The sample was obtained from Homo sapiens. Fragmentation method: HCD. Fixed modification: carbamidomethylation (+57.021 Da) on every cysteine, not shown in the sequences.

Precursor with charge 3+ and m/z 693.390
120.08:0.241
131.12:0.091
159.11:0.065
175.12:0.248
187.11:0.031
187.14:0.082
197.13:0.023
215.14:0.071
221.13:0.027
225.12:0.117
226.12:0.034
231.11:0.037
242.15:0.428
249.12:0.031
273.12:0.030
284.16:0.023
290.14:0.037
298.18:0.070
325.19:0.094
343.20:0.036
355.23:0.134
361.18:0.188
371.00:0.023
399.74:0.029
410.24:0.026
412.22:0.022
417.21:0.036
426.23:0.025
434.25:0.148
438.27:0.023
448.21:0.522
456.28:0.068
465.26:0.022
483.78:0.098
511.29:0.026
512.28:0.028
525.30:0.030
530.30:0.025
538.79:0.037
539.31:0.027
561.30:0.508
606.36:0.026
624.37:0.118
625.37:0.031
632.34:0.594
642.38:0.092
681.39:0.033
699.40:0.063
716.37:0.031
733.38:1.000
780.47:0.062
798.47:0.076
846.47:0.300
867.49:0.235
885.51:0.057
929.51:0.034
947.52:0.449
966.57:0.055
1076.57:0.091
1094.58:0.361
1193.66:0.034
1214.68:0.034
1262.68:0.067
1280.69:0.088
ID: IQLTSVGVSVFTLTALSADR (99%)
Formula: C92H156N24O30; Theoretical neutral mass: 2077.1419 Da; Intensity explained: 89%; Cleavages seen: 17 of 19; Neutral mass: 2077.148 Da; Order not fixed by the main ion series: I1-Q2, S5-V6
Assignments: immonium F 120.08, internal-SV-CO 159.11, y1 175.12, internal-SV 187.11, internal-LT-CO 187.14, internal-LT-H2O 197.13, internal-LT 215.14, internal-FT-CO 221.13, b2-NH3 225.12, internal-FT-H2O 231.11, b2 242.15, internal-FT 249.12, y2-NH3 273.12, y2 290.14, internal-QLT-H2O 325.19, internal-QLT 343.20, b3 355.23, y3 361.18, b4-H2O 438.27, y4 448.21, b4 456.28, y9-H2O 2+ 465.26, b5-H2O 525.30, y10-H2O 2+ 538.79, y5 561.30, b6-H2O 624.37, y6 632.34, b6 642.38, b7-H2O 681.39, b7 699.40, y7 733.38, b8-H2O 780.47, b8 798.47, y8 846.47, b9-H2O 867.49, b9 885.51, y9-H2O 929.51, y9 947.52, y10-H2O 1076.57, y10 1094.58, y11 1193.66, b12-H2O 1214.68, y12-H2O 1262.68, y12 1280.69